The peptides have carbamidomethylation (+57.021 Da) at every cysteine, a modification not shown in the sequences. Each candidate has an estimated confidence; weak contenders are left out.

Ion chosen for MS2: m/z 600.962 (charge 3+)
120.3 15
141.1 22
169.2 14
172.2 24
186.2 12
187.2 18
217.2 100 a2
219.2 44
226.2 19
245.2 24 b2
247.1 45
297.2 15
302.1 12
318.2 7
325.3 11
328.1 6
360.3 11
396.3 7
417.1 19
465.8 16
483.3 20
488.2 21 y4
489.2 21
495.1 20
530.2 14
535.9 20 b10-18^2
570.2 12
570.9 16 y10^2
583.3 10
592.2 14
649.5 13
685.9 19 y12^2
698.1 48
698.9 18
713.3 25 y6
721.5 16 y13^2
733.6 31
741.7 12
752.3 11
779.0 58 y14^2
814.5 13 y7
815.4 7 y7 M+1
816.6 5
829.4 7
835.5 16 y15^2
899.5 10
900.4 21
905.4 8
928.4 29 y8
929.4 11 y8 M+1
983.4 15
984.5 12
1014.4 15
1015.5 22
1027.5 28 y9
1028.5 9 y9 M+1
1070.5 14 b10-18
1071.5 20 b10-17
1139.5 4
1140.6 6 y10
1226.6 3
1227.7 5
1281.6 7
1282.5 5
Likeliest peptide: MLDADDIVNTPKPDEK (confidence 99%)
PTMs: none; Calculated monoisotopic mass: 1799.8611 Da; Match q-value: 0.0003; Protein's organism: Danio rerio; Observed mass: 1799.864 Da

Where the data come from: Derived from Danio rerio. Sample conditions: material: extracellular vesicles. Digestion protease: trypsin. Acquired on LTQ Orbitrap with HCD. The fragment scans are low resolution (about ±0.5 m/z).